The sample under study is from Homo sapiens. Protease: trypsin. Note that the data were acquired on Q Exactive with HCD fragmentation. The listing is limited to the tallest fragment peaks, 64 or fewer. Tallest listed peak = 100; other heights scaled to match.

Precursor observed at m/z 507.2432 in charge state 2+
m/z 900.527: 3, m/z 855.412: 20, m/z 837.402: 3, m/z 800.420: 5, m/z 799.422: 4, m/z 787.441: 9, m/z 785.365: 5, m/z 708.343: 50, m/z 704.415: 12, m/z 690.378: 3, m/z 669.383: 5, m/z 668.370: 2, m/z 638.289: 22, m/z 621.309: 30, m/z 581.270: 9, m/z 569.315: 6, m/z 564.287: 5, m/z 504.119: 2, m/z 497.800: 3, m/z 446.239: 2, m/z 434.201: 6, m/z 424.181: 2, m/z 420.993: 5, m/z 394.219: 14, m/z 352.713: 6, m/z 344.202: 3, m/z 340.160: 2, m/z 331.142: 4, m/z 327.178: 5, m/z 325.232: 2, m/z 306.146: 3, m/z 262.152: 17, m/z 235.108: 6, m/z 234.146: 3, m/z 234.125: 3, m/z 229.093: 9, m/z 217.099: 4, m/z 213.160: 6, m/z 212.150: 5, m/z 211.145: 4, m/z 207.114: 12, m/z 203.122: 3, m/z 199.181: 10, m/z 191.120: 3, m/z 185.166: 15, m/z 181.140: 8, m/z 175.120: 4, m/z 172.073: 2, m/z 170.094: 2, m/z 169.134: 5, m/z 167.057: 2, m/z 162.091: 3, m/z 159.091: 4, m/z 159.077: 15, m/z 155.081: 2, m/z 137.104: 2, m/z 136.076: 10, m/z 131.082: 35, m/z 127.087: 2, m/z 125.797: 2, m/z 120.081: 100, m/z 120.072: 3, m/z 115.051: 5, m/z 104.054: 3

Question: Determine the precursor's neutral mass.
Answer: A neutral mass of 1012.472 Da follows from (m/z − 1.00728) × 2.

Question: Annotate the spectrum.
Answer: 181.140 = y1 +R[Label:13C(6)], 344.202 = y2 +Y, 564.287 = y4 +GY, 621.309 = y5 +G, 708.343 = y6 +S, 855.412 = y7 +F, 159.077 = b2 +SA, 306.146 = b3 +F, 327.178 = y2-NH3, 837.402 = y7-H2O, 131.082 = a2, 115.051 = int GG, 207.114 = int FS-CO, 217.099 = int FS-H2O, 235.108 = int FS, 120.081 = imm(F), 136.076 = imm(Y)

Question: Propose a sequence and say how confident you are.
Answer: SAFSGGYYR[Label:13C(6)] (high)

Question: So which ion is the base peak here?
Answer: For m/z 120.081, the assignment is imm(F): the immonium ion of phenylalanine.